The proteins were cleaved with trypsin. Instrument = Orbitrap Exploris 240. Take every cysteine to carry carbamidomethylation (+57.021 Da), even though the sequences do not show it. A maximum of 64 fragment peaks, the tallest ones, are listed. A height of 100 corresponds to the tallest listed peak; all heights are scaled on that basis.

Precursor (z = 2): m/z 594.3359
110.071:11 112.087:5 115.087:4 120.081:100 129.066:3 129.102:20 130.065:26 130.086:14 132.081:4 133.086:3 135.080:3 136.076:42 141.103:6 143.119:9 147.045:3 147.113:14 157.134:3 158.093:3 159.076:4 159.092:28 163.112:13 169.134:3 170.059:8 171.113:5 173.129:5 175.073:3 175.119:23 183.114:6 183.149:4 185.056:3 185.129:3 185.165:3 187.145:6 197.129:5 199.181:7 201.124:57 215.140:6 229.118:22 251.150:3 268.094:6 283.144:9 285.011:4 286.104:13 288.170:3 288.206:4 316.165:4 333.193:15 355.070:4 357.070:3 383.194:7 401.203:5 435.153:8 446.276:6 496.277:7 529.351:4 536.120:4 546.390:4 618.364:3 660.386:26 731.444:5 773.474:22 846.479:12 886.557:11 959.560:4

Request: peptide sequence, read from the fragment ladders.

The precursor is at m/z 594.3359, its charge is 2+, and its neutral mass is 1186.657 Da.

y series (read from the C-terminus; start 19.018, water plus a proton):
y1 147.113: +128.095 = K
y2 333.193: +186.080 = W
y3 446.276: +113.083 = L/I
y5 618.364: +172.088 = a mass that would fit A + T
y6 731.444: +113.080 = L/I
y7 846.479: +115.035 = D
y8 959.560: +113.081 = L/I
Delta (MH+ - last y): 228.10 = a mass that would fit D + L/I, or E + V, or M + P, or N + N

These singly charged ions give only part of the sequence: [228.10]LDL[172.088]LWK. Leu and Ile weigh the same, so both are written L.

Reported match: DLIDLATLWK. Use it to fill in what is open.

228.10 Da is DL, whose residues add up to 228.111.
172.088 Da is AT, whose residues add up to 172.085.
Calculated mass 1186.660 Da; observed 1186.657 Da.

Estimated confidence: 0.99
Identified fragments:
  147.113 y1
  333.193 y2
  446.276 y3
  618.364 y5
  731.444 y6
  846.479 y7
  959.560 y8
  229.118 b2
  129.102 y1-H2O
  130.086 y1-NH3
  316.165 y2-NH3
  201.124 a2
  401.203 internal DLAT
  159.092 imm. W